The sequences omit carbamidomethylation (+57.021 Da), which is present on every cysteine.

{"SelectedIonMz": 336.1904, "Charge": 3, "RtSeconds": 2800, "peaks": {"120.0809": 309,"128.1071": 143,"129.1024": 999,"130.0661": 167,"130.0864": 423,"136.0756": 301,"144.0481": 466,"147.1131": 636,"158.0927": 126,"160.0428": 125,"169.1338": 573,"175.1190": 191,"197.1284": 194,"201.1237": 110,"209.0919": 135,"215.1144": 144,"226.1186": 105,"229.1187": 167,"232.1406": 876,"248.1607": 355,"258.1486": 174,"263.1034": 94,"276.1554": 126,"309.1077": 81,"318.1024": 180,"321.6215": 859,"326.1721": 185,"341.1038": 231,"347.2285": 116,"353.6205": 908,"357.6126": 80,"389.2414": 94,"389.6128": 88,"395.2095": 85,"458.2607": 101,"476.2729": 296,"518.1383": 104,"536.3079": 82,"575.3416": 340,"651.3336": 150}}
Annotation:
120.0809,imm. F
129.1024,y(1)-H2O+
130.0661,y(2)-NH3++
130.0864,y(1)-NH3+
147.1131,y(1)+
258.1486,y(2)-H2O+
276.1554,y(2)+
326.1721,y(5)++
389.2414,y(3)+
536.3079,y(4)+
651.3336,y(5)+
Peptide: LNKDFLEK (confidence 99%)
Chemical formula: C46H75N11O14
Calculated mass: 1005.5495 Da
Precursor error: -0.1 ppm
Explained intensity: 31%
Backbone bonds with an ion: 5 of 7
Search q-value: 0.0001
Species: Bombyx mori
Residues the ladder does not order: L1-K3

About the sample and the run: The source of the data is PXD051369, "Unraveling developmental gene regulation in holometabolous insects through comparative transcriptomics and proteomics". Organism: Bombyx mori. Recorded for this sample: material: whole animal; time: egg, freshly laid (white); stage: egg. The protein sample was treated with trypsin for digestion. The instrument in this experiment was Orbitrap Exploris 480; ions were fragmented by HCD.